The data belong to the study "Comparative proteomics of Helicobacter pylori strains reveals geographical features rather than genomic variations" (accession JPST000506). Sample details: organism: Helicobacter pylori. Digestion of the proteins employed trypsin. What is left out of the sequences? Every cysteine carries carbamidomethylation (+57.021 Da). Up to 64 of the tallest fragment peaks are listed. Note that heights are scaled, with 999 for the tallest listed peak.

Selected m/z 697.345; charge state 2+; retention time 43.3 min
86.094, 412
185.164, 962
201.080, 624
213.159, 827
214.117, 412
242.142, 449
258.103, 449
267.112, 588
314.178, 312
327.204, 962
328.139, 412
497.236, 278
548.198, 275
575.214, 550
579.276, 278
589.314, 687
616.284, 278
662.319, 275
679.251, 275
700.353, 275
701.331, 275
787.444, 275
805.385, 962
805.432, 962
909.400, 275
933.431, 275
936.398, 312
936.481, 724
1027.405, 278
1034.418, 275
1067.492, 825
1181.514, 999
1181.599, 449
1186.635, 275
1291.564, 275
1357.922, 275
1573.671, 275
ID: IVNMMSEAEIEK (confidence 90%)
Backbone bonds with an ion: 4 of 11; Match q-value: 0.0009; Source protein: Cytochrome c-553 (HP_1227, O25825); Organism: Helicobacter pylori; Neutral mass: 1392.675 Da; Residues whose order the peaks leave open: I1-V2, S6-E7, A8-K12
Annotated peaks: 86.09: Imm-L/I, 185.16: a2, 213.16: b2, 214.12: internal-VN, 327.20: b3, 589.31: y5, 700.35: y6-H2O, 701.33: y6-NH3, 805.39: y7, 1067.49: y9, 1181.51: y10